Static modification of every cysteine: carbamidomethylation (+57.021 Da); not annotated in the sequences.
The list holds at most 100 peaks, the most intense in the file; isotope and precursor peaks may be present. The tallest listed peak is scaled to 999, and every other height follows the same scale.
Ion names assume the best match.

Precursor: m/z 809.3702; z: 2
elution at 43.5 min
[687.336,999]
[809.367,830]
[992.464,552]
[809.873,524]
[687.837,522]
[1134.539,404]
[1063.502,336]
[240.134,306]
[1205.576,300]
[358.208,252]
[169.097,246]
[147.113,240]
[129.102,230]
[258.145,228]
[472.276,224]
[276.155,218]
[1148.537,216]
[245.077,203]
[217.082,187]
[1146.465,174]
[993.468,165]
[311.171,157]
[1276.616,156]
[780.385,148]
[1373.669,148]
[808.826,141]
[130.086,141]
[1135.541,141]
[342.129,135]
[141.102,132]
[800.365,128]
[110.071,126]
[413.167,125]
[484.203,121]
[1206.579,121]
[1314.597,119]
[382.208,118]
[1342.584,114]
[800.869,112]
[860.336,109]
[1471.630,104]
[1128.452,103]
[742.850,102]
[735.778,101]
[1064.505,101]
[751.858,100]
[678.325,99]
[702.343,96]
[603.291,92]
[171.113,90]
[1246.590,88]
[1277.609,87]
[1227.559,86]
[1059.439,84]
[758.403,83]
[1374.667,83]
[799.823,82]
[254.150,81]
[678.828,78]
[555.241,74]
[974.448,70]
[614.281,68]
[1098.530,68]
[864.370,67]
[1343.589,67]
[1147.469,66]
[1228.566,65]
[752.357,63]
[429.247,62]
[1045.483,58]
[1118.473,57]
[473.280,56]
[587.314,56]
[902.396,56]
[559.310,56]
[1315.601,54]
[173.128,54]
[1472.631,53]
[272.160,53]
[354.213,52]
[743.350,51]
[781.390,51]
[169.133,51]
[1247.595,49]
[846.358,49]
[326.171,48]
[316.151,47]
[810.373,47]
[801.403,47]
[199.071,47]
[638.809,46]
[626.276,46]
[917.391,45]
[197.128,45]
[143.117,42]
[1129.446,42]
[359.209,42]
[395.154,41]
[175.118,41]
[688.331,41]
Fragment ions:
* 147.113 = y1+
* 276.155 = y2+
* 472.276 = y4+
* 559.310 = y5+
* 758.403 = y8+
* 992.464 = y10+
* 1063.502 = y11+
* 1134.539 = y12+
* 1205.576 = y13+
* 603.291 = y13++
* 1276.616 = y14+
* 638.809 = y14++
* 1373.669 = y15+
* 687.336 = y15++
* 751.858 = y16++
* 245.077 = b2+
* 342.129 = b3+
* 413.167 = b4+
* 484.203 = b5+
* 555.241 = b6+
* 626.276 = b7+
* 860.336 = b9+
* 1059.439 = b12+
* 1146.465 = b13+
* 1342.584 = b15+
* 1471.630 = b16+
* 129.102 = y1-H2O+
* 130.086 = y1-NH3+
* 258.145 = y2-H2O+
* 974.448 = y10-H2O+
* 1045.483 = y11-H2O+
* 678.325 = y15-H2O++
* 742.850 = y16-H2O++
* 395.154 = b4-H2O+
* 1128.452 = b13-H2O+
* 217.082 = a2+
* 1118.473 = a13+
* 1314.597 = a15+
* 800.365 = prec-H2O++
* 809.367 = prec++
* 141.102 = int. PA-CO
* 169.097 = int. PA
* 169.133 = int. PV-CO
* 197.128 = int. PV
* 240.134 = int. PAA
* 311.171 = int. PAAA
* 326.171 = int. PVE
* 382.208 = int. PAAAA
* 473.280 = y4+ M+1
* 678.828 = y15-H2O++ M+1
* 687.837 = y15++ M+1
* 743.350 = y16-H2O++ M+1
* 752.357 = y16++ M+1
* 800.869 = prec-H2O++ M+1
* 809.873 = prec++ M+1
* 810.373 = prec++ M+2
* 993.468 = y10+ M+1
* 1064.505 = y11+ M+1
* 1129.446 = b13-H2O+ M+1
* 1135.541 = y12+ M+1
* 1147.469 = b13+ M+1
* 1206.579 = y13+ M+1
* 1277.609 = y14+ M+1
* 1315.601 = a15+ M+1
* 1343.589 = b15+ M+1
* 1374.667 = y15+ M+1
* 1472.631 = b16+ M+1
Interpretation: DEPAAAAPDAGASPVEK and a sodium ion in place of a proton (+21.982 Da), position not fixed by the fragments (good)
Protein match: Myristoylated alanine-rich C-kinase substrate (MARCKS, P12624)
Position in protein: 88-104
Observed mass: 1616.726 Da

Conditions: The sample was taken from Bos taurus. Experimental condition: material: rod outer segment membranes. Proteolysis was carried out with trypsin. Setup: Orbitrap Exploris 480, HCD.